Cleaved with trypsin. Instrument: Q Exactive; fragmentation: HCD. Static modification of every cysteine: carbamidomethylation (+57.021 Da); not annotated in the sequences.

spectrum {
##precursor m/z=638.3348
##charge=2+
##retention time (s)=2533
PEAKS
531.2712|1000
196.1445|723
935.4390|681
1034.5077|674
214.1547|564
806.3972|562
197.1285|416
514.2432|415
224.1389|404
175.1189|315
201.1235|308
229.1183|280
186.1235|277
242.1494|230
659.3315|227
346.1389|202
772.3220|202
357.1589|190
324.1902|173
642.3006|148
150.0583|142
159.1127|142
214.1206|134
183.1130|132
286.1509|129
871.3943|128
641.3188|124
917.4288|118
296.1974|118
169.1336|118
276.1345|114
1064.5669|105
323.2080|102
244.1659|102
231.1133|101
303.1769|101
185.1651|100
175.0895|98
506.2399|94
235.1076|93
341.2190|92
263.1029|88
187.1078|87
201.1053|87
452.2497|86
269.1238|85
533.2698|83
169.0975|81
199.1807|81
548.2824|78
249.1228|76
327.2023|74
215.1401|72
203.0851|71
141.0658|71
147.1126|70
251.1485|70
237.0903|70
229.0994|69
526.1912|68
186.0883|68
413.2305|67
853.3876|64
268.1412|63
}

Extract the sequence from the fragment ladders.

Precursor at m/z 638.3348 and 2+, hence neutral mass 1274.655 Da.

Take water plus a proton (19.018) as the start and read the y series from the C-terminus:
y1 175.1189: +156.1011 = R
y2 303.1769: +128.0580 = Q
y4 531.2712: +228.0943 = tentatively D + L/I, or E + V, or M + P, or N + N, order unknown
y5 659.3315: +128.0603 = Q
y6 806.3972: +147.0657 = F
y7 935.4390: +129.0418 = E
y8 1034.5077: +99.0687 = V
Delta mass, final y ion to intact peptide (MH+): 241.15 = tentatively L/I + Q, order unknown

The b ions, taken from the N-terminus, build up from a proton (1.007):
b2 242.1494: +241.1421 = tentatively L/I + Q, order unknown
b3 341.2190: +99.0696 = V

These steps get as far as <241.1421>VEFQ<228.0943>QR, leaving the gaps open.

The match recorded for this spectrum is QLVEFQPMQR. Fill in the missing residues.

241.1421 = QL (calculated 241.143)
228.0943 = PM (calculated 228.093)
The peptide's calculated mass is 1274.644 Da.

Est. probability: 90%
Peak annotations: 175.1189 y1; 201.1053 internal PM-CO; 201.1235 internal VE-CO; 214.1547 a2; 224.1389 b2-H2O; 229.0994 internal PM; 229.1183 internal VE; 242.1494 b2; 276.1345 internal FQ; 286.1509 y2-NH3; 303.1769 y2; 323.2080 b3-H2O; 324.1902 b3-NH3; 341.2190 b3; 357.1589 internal QPM; 452.2497 b4-H2O; 514.2432 y4-NH3; 531.2712 y4; 642.3006 y5-NH3; 659.3315 y5; 806.3972 y6; 917.4288 y7-H2O; 935.4390 y7; 1034.5077 y8